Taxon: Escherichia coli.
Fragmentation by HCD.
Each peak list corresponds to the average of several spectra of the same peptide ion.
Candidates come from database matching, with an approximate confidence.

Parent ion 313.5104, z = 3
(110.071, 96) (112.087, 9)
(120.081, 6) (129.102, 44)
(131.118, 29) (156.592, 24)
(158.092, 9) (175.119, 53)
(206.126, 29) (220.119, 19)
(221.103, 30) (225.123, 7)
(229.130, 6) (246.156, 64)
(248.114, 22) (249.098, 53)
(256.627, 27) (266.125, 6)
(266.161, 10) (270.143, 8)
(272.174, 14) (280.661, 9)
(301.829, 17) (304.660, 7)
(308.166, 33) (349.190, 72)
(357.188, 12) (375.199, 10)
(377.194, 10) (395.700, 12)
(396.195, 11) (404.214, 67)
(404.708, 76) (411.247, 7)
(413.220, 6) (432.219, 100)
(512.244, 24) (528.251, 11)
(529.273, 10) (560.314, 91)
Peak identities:
y1 +R	175.119
y2 +A	246.156
y3 +E	375.199
y4 +G	432.219
y5 +K	560.314
y5 2+	280.661
y6 2+ +H	349.190
y7 2+ +Q	413.220
y1-NH3	158.092
y2-NH3	229.130
y3-H2O	357.188
y7-H2O 2+	404.214
y7-NH3 2+	404.708
b2-NH3	225.123
int QH	266.125
int HK	266.161
imm(H)	110.071
imm(R-NH3)	112.087
Candidates, best first:
#1 LQHKGEAR (99%)
PTMs: none
Formula: C39H67N15O12
Calculated monoisotopic mass: 937.5094 Da
Matched intensity: 61%
Cleavages seen: 7 of 7
Protein: Ribosome-associated inhibitor A (raiA, P0AD49)
Position in protein: 88-95